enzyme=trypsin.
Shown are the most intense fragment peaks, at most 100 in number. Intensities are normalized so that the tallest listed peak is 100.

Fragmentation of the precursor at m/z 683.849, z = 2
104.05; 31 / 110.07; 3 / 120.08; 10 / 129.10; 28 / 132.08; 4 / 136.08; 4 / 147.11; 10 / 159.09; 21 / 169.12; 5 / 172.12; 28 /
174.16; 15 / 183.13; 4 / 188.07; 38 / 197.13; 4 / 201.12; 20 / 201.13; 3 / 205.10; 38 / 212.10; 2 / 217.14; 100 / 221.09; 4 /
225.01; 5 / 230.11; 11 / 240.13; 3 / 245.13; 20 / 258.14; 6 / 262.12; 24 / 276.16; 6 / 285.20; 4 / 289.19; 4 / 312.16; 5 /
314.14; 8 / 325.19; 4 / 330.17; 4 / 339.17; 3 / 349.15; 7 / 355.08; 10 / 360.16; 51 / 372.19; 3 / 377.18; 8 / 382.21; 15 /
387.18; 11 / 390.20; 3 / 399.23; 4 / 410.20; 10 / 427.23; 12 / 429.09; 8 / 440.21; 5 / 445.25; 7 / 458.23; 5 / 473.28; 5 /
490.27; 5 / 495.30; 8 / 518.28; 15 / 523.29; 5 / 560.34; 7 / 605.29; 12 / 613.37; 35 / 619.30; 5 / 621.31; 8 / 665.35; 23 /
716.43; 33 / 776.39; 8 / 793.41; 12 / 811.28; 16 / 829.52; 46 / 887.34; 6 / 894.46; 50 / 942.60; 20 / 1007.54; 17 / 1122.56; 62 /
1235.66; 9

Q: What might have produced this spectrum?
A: MLDITQFIEEK, 0.99

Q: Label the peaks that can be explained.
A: 217.14 [a2]; 1122.56 [y9]; 360.16 [b3]; 894.46 [y7]; 104.05 [imm M]; 665.35 [y5]; 245.13 [b2]; 1007.54 [y8]; 518.28 [y4]; 793.41 [y6]; 387.18 [y3-H2O]; 120.08 [imm F]; 1235.66 [y10]; 776.39 [y6-NH3]; 377.18 [int TQF]; 258.14 [y2-H2O]; 276.16 [y2]; 490.27 [int ITQF]; 312.16 [int DIT-H2O]; 458.23 [int DITQ]; 330.17 [int DIT]; 390.20 [int FIE]

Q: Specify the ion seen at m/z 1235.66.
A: The signal at m/z 1235.66 corresponds to y10, namely the last 10 residues (LDITQFIEEK), charge 1+.

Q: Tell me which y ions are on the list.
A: y2, y4, y5, y6, y7, y8, y9 and y10.